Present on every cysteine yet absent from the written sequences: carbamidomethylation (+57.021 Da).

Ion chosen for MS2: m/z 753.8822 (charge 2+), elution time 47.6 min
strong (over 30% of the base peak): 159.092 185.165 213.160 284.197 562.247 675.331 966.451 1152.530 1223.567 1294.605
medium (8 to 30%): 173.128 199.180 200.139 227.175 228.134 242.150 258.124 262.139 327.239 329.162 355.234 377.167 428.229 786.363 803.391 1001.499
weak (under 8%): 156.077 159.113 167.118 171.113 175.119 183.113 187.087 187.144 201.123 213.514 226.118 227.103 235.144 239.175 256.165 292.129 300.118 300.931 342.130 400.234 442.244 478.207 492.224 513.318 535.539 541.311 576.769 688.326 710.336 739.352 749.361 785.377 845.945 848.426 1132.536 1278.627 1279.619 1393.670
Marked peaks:
ion	m/z
a2	185.165
y11	1294.605
b2	213.160
y8	966.451
y9	1152.530
b3	284.197
y5	562.247
y6	675.331
y10	1223.567
Imm-W	159.092
y7	803.391
y7-NH3	786.363
b4	355.234
y6-H2O 2+	329.162
a4	327.239
internal QL	242.150
y3	377.167
internal AW	258.124
y2	262.139
internal VAAW	428.229
y12	1393.670
internal YQ	292.129
b5	541.311
internal VA	171.113
a5	513.318
y7-H2O	785.377
internal WYQ	478.207
internal AAWY	492.224
y9 2+	576.769
Interpretation: IVAAWYQLGQDDK, confident
Modified residues: none; Theoretical neutral mass: 1505.7514 Da; Bonds covered: 10 of 12; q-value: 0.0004; Neutral mass: 1505.750 Da

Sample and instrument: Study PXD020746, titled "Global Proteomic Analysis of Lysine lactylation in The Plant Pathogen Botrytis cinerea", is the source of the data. Sample conditions: organism: Botrytis cinerea; strain: B05.10; material: mycelium; genotype: wild type; medium: YEPD; extract: anti-lactyllysine enriched tryptic peptides. Digestion: trypsin. Setup: Q Exactive HF, HCD.